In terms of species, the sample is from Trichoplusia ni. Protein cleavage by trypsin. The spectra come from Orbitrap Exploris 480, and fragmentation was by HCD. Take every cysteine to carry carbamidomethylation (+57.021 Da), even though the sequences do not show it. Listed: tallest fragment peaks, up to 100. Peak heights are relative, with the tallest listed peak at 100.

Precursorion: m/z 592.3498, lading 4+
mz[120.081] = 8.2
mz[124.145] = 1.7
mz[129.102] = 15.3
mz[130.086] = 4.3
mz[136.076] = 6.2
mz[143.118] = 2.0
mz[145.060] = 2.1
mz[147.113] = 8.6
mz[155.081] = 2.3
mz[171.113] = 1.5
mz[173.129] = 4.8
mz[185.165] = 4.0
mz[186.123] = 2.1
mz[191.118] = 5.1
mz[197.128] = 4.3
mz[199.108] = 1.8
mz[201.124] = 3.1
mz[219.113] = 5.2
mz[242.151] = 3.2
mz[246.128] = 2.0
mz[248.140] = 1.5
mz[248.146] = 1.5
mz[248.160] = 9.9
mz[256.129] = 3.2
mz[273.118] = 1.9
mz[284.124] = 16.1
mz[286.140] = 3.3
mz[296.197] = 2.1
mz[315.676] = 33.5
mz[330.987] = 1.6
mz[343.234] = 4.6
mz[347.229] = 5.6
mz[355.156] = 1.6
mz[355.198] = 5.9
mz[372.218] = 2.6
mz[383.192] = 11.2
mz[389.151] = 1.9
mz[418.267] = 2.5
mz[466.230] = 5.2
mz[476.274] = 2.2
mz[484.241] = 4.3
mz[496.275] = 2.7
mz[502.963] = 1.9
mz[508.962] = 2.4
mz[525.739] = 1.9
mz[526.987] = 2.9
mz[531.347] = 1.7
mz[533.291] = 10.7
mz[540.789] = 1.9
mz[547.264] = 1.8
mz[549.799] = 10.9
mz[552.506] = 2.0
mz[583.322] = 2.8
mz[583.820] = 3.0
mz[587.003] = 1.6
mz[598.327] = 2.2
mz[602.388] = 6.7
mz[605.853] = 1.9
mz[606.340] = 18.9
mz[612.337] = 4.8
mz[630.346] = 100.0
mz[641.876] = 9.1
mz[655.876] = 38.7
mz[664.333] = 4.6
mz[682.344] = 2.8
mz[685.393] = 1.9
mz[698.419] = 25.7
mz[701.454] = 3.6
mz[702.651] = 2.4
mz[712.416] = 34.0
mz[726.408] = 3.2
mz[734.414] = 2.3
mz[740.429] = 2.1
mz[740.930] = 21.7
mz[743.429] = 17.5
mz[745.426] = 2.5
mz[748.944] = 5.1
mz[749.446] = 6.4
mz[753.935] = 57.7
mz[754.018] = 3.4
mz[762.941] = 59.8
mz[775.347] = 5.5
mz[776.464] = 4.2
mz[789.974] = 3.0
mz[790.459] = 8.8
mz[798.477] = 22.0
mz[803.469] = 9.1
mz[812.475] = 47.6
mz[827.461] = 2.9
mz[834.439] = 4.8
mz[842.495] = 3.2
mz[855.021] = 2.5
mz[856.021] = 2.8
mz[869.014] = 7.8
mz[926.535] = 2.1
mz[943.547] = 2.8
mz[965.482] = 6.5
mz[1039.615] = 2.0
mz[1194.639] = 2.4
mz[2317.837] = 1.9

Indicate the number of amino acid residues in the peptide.
Length: 21 residues.

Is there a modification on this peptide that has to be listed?
No reportable modification.

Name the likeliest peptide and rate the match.
1. VIRTLDERDIVITVLPGEVTK [0.99]

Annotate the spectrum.
m/z 630.346: y6
m/z 762.941: b13 2+
m/z 753.935: b13-H2O 2+
m/z 812.475: b14 2+
m/z 655.876: b11 2+
m/z 712.416: b12 2+
m/z 315.676: y6 2+
m/z 698.419: b6
m/z 606.340: b10 2+
m/z 743.429: y7
m/z 284.124: int(PGE)
m/z 129.102: y1-H2O
m/z 383.192: int(PGEV)
m/z 549.799: b9 2+
m/z 533.291: y5
m/z 248.160: y2
m/z 803.469: b14-H2O 2+
m/z 147.113: y1
m/z 869.014: b15 2+
m/z 347.229: y3
m/z 173.129: int(TV-CO)
m/z 612.337: y6-H2O
m/z 130.086: y1-NH3
m/z 484.241: int(PGEVT)
m/z 185.165: a2
m/z 286.140: int(GEV)
m/z 726.408: y7-NH3
m/z 842.495: y8
m/z 201.124: int(TV)
m/z 827.461: b7
m/z 943.547: y9
m/z 372.218: y7 2+
m/z 508.962: b13 3+
m/z 1194.639: b10-NH3
m/z 155.081: int(PG)
m/z 476.274: y4
m/z 540.789: b9-H2O 2+

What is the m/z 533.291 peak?
Peak at m/z 533.291, assigned y5: the last 5 residues (GEVTK), charge 1+.

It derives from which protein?
DnaJ homolog subfamily A member 1 (LOC113500490, A0A7E5W8U8), residues 282 to 302.

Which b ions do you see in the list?
b6, b7, b9, b10, b11, b12, b13, b14 and b15.